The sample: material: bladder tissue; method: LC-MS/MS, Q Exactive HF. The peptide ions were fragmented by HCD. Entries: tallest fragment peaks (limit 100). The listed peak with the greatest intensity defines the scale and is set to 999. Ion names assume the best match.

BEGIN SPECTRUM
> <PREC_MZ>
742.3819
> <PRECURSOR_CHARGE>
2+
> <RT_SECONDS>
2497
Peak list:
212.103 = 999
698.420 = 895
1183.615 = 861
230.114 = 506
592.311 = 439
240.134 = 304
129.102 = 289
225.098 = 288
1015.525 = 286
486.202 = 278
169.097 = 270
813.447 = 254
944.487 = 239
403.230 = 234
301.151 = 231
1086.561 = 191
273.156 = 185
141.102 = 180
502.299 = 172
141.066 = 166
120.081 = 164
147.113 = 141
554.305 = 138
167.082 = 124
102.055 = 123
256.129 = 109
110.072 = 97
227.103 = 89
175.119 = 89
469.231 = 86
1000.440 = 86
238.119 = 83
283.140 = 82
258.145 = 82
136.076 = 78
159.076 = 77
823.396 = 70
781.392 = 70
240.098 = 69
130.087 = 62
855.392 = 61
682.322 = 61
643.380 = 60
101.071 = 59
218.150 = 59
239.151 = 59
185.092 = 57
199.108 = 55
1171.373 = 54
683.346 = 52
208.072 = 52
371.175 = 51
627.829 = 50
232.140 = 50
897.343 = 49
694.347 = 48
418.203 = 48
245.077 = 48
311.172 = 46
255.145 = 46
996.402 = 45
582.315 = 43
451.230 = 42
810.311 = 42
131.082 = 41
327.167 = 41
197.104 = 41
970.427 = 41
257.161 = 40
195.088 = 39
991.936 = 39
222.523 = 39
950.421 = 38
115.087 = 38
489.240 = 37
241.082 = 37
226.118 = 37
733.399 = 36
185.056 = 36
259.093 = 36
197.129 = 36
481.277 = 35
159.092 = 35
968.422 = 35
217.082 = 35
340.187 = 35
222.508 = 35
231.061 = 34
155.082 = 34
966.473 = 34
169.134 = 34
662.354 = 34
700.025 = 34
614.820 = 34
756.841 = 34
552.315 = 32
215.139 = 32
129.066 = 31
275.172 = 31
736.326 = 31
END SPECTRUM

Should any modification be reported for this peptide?
No modification to report.

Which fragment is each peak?
147.113 y1 | 218.150 y2 | 403.230 y4 | 502.299 y5 | 698.420 y7 | 813.447 y8 | 944.487 y9 | 1015.525 y10 | 1086.561 y11 | 1183.615 y12 | 592.311 y12²⁺ | 627.829 y13²⁺ | 159.076 b2 | 230.114 b3 | 301.151 b4 | 129.102 y1-H2O | 130.087 y1-NH3 | 141.066 b2-H2O | 212.103 b3-H2O | 283.140 b4-H2O | 451.230 b6-H2O | 131.082 a2 | 273.156 a4 | 141.102 internal-AP-CO | 169.097 internal-AP | 169.134 internal-PV-CO | 197.129 internal-PV | 240.134 internal-AAP | 311.172 internal-AAPA | 371.175 internal-PAAM | 481.277 internal-PVVGQ | 486.202 internal-PAAMD | 552.315 internal-PVVGQA | 101.071 immonium Q

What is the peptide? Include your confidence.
{"GTAAPAAMDPVVGQAK": "99%"}

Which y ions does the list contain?
y1, y2, y4, y5, y7, y8, y9, y10, y11, y12 and y13.

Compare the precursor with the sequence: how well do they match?
The computed m/z is 742.3823; the error is therefore -0.5 ppm.